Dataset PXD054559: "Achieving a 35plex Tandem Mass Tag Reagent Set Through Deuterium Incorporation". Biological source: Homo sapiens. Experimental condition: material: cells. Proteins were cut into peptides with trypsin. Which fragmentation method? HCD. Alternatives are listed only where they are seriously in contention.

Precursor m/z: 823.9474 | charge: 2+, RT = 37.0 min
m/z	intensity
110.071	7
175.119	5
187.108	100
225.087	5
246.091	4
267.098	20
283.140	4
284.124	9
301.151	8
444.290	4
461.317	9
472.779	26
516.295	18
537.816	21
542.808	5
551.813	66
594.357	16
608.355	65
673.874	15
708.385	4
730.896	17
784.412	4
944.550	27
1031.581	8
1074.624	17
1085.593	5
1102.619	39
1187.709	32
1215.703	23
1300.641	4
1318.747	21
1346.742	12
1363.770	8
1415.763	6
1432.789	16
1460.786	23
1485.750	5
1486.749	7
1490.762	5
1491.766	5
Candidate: [+304.2071]-RPISADSAIMNPA
ID confidence: 99%
Other possibilities: -
Modified residues: a TMTpro tag on the N-terminus
Calculated monoisotopic mass: 1645.8782 Da
Precursor error: +1.2 ppm
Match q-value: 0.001
Taxon: Homo sapiens
Termini: one end was not made by the enzyme
Order taken from the database: P2-D6, P12-A13
Ion assignments:
187.11,y2
246.09,int(MN)
283.14,y3-H2O
284.12,y3-NH3
301.15,y3
461.32,b1
472.78,b6^2
516.30,b7^2
542.81,b8-H2O^2
551.81,b8^2
608.36,b9^2
673.87,b10^2
730.90,b11^2
944.55,b6
1031.58,b7
1074.62,a8
1085.59,b8-NH3
1102.62,b8
1187.71,a9
1215.70,b9
1318.75,a10
1346.74,b10
1432.79,a11
1460.79,b11